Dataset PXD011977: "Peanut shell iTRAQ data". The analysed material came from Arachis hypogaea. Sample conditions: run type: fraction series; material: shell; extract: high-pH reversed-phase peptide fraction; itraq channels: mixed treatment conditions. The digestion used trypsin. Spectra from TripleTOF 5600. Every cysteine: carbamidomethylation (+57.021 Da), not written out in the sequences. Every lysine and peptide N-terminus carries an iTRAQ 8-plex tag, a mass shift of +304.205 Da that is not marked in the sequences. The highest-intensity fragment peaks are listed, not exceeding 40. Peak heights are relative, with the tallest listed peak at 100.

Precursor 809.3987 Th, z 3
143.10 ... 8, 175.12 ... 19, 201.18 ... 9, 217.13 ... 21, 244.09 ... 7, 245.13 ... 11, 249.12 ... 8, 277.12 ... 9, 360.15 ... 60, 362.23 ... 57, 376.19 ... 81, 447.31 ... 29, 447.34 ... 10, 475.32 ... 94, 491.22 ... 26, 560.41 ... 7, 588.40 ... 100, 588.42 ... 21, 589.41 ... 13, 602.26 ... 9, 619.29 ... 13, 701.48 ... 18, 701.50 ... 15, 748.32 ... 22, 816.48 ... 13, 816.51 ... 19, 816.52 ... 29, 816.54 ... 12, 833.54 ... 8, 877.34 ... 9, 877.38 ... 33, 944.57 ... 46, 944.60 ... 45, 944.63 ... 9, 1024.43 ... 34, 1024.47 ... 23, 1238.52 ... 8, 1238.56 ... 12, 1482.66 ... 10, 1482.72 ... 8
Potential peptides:
#1 GIIIDQPFDVFEEQN(deam)SNR [95%]
Modified residues: deamidation on N15 | Calculated mass: 2425.2068 Da | Error: -13.4 ppm | Share of listed intensity explained: 70% | Cleavages seen: 13 of 17 | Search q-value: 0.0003 | From protein: Protein argonaute (Ahy_A07g031552, A0A445C479) | Organism: Arachis hypogaea | Residues whose order the peaks leave open: P7-F8, D9-V10, E13-Q14, S16-N17
Identified fragments: {"b3": 588.40, "b2": 475.32, "y3": 376.19, "int. PFD": 360.15, "b1": 362.23, "b6": 944.57, "y8": 1024.43, "y7": 877.38, "y4": 491.22, "y17-NH3^2": 1024.47, "y6": 748.32, "y1": 175.12, "b5": 816.51, "b4": 701.48, "int. PF": 245.13, "y12": 1482.66, "int. FE": 277.12, "y5-NH3": 602.26, "y10": 1238.52, "a3": 560.41, "int. DQ": 244.09}